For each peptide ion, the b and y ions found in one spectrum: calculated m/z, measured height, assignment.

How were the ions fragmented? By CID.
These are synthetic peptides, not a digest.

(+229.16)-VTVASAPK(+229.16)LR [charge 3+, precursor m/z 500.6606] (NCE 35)
(175.119; 143) y1
(288.203; 48) y2
(329.239; 238) b1
(371.760; 380) y4++
(407.279; 143) y5++
(430.286; 214) b2
(450.795; 357) y6++
(486.314; 571) y7++
(529.355; 262) b3
(535.848; 143) y8++
(586.372; 999) y9++
(600.392; 262) b4
(606.889; 690) b8++
(663.431; 856) b9++
(687.424; 309) b5
(742.514; 262) y4
(758.461; 143) b6
(813.551; 48) y5
(900.583; 95) y6
(971.620; 95) y7

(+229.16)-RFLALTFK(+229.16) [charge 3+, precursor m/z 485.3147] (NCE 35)
(188.642; 10) y1++
(193.639; 80) b1++
(262.176; 60) y2++
(267.173; 70) b2++
(312.700; 50) y3++
(323.716; 100) b3++
(359.234; 390) b4++
(369.242; 40) y4++
(376.276; 859) y1
(386.271; 40) b1
(415.776; 509) b5++
(466.300; 559) b6++
(523.344; 999) y2
(533.340; 10) b2
(539.834; 160) b7++
(624.392; 849) y3
(646.424; 50) b3
(717.461; 200) b4
(737.476; 160) y4
(808.513; 60) y5
(830.545; 120) b5
(921.597; 30) y6
(931.593; 50) b6
(1068.666; 20) y7
(1078.661; 20) b7

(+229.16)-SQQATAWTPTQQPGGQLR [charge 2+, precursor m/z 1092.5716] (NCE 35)
(317.202; 79) b1
(416.262; 22) y3
(445.261; 236) b2
(473.283; 34) y4
(530.305; 22) y5
(573.319; 359) b3
(591.815; 56) y11++
(627.357; 730) y6
(644.357; 539) b4
(720.373; 11) y13++
(745.404; 584) b5
(755.416; 168) y7
(770.897; 34) y14++
(806.416; 22) y15++
(816.441; 999) b6
(870.445; 11) y16++
(883.474; 146) y8
(934.474; 180) y17++
(984.522; 180) y9
(1002.521; 977) b7
(1081.575; 887) y10
(1103.568; 348) b8
(1182.623; 932) y11
(1200.621; 11) b9
(1301.669; 79) b10
(1368.702; 674) y12
(1429.727; 135) b11
(1439.739; 404) y13
(1540.787; 483) y14
(1557.786; 337) b12
(1611.824; 247) y15
(1654.839; 11) b13
(1739.882; 67) y16
(1768.882; 22) b15
(1867.941; 34) y17

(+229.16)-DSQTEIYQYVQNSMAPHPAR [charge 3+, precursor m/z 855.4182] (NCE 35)
(289.164; 65) y5++
(324.682; 22) y6++
(343.209; 261) y3
(345.197; 630) b1
(432.229; 22) b2
(433.719; 22) y8++
(480.268; 65) y4
(490.740; 43) y9++
(554.769; 65) y10++
(560.288; 109) b3
(577.320; 956) y5
(604.304; 87) y11++
(648.358; 565) y6
(661.335; 109) b4
(685.835; 130) y12++
(749.865; 152) y13++
(779.398; 391) y7
(790.378; 630) b5
(831.396; 130) y14++
(866.430; 326) y8
(887.938; 87) y15++
(903.462; 999) b6
(952.460; 65) y16++
(980.473; 565) y9
(1002.983; 87) y17++
(1066.525; 369) b7
(1108.532; 565) y10
(1110.529; 239) y19++
(1111.523; 912) b17++
(1160.049; 109) b18++
(1194.584; 717) b8
(1195.568; 739) b19++
(1207.600; 239) y11
(1357.647; 195) b9
(1370.663; 152) y12
(1456.716; 261) b10
(1498.722; 43) y13
(1584.774; 65) b11
(1987.927; 22) b15

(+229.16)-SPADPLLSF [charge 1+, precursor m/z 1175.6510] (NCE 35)
(485.292; 50) b3
(576.339; 40) y5
(600.319; 999) b4
(697.372; 20) b5
(810.456; 160) b6
(859.456; 150) y8
(923.540; 350) b7
(1010.572; 190) b8

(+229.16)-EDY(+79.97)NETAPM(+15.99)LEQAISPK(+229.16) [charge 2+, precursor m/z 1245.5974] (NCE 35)
(359.213; 40) b1
(376.276; 190) y1
(473.328; 689) y2
(474.240; 300) b2
(560.361; 659) y3
(673.445; 160) y4
(717.269; 40) b3
(744.482; 210) y5
(831.312; 130) b4
(872.540; 200) y6
(960.355; 300) b5
(1001.583; 180) y7
(1061.403; 180) b6
(1114.667; 889) y8
(1132.440; 899) b7
(1229.492; 10) b8
(1358.755; 999) y10
(1376.528; 60) b9
(1429.792; 230) y11
(1489.612; 60) b10
(1530.840; 160) y12
(1618.655; 200) b11
(1659.882; 40) y13
(1746.713; 120) b12
(1773.925; 20) y14
(1817.750; 110) b13
(1930.834; 450) b14

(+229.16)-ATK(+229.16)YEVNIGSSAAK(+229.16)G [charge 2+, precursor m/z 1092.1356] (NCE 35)
(402.255; 68) b2
(433.297; 204) y2
(460.274; 23) y8++
(504.334; 272) y3
(575.371; 182) y4
(632.869; 182) b7++
(662.403; 159) y5
(689.411; 68) b8++
(717.922; 68) b9++
(749.435; 204) y6
(759.513; 386) b3
(761.438; 68) b10++
(804.953; 68) b11++
(806.457; 999) y7
(840.472; 45) b12++
(875.991; 182) b13++
(891.512; 114) y13++
(919.541; 409) y8
(922.576; 272) b4
(942.036; 613) y14++
(1033.584; 749) y9
(1051.619; 976) b5
(1054.620; 863) b14++
(1132.652; 477) y10
(1150.687; 454) b6
(1261.695; 250) y11
(1264.730; 568) b7
(1377.814; 500) b8
(1424.758; 295) y12
(1434.836; 159) b9
(1521.868; 91) b10
(1608.900; 45) b11
(1679.937; 136) b12
(1750.974; 114) b13
(1782.016; 23) y13
(1883.064; 68) y14

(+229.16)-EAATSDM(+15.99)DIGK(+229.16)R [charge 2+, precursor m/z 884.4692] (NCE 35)
(359.213; 60) b1
(430.250; 60) b2
(482.776; 30) y6++
(501.287; 80) b3
(532.377; 40) y2
(540.289; 10) y7++
(589.398; 90) y3
(602.335; 60) b4
(634.329; 10) y9++
(669.848; 10) y10++
(689.367; 30) b5
(702.482; 999) y4
(705.366; 120) y11++
(797.413; 40) b11++
(804.394; 589) b6
(817.509; 40) y5
(951.429; 10) b7
(964.545; 260) y6
(1066.456; 400) b8
(1079.572; 20) y7
(1166.604; 30) y8
(1179.540; 30) b9
(1267.651; 30) y9
(1338.688; 30) y10
(1409.726; 50) y11
(1593.819; 30) b11

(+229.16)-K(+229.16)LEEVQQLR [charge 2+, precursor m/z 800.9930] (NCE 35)
(288.203; 160) y2
(416.262; 50) y3
(479.802; 140) b4++
(529.337; 90) b5++
(544.320; 90) y4
(587.428; 440) b1
(593.366; 450) b6++
(643.389; 799) y5
(657.395; 999) b7++
(700.512; 190) b2
(713.937; 539) b8++
(772.431; 410) y6
(829.555; 390) b3
(901.474; 190) y7
(958.597; 559) b4
(1014.558; 450) y8
(1057.666; 190) b5
(1185.724; 200) b6
(1313.783; 190) b7
(1426.867; 320) b8

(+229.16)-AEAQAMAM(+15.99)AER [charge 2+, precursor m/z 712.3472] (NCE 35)
(301.207; 324) b1
(375.199; 81) y3
(430.250; 702) b2
(501.287; 297) b3
(522.234; 54) y4
(593.271; 243) y5
(629.346; 486) b4
(700.383; 459) b5
(724.312; 54) y6
(795.349; 189) y7
(831.423; 513) b6
(902.460; 432) b7
(923.407; 189) y8
(994.444; 540) y9
(1049.496; 135) b8
(1120.533; 135) b9
(1123.487; 243) y10
(1249.575; 999) b10

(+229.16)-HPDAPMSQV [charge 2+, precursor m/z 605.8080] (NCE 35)
(246.145; 30) y2
(325.677; 20) b4++
(333.177; 60) y3
(367.229; 230) b1
(374.203; 200) b5++
(439.723; 200) b6++
(464.217; 10) y4
(483.239; 230) b7++
(547.269; 999) b8++
(561.270; 460) y5
(579.309; 220) b3
(632.307; 120) y6
(650.346; 699) b4
(747.334; 30) y7
(844.387; 190) y8
(878.439; 300) b6
(965.471; 150) b7